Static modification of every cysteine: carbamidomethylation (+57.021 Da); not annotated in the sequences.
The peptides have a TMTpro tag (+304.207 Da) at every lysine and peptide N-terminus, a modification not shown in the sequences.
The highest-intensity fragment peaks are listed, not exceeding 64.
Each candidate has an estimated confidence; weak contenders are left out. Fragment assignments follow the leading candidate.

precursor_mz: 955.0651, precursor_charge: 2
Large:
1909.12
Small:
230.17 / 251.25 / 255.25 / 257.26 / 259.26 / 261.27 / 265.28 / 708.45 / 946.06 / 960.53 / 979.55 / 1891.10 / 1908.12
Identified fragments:
y4	708.45
b6	960.53
precursor-18(2+)	946.06
precursor	1909.12
Best hit: DLLQADQLGSLK
Est. probability: 60%
Neutral mass: 1908.116 Da

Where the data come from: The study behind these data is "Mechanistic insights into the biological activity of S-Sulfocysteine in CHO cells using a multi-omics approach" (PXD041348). Material from Cricetulus griseus was analysed. Recorded for this sample: run type: fraction series; strain: CHO-K1 GS; material: cells; extract: tryptic peptides, high pH reversed-phase fraction; fraction: fraction 3. Peptides were produced with trypsin as the protease. Data acquired on timsTOF Pro.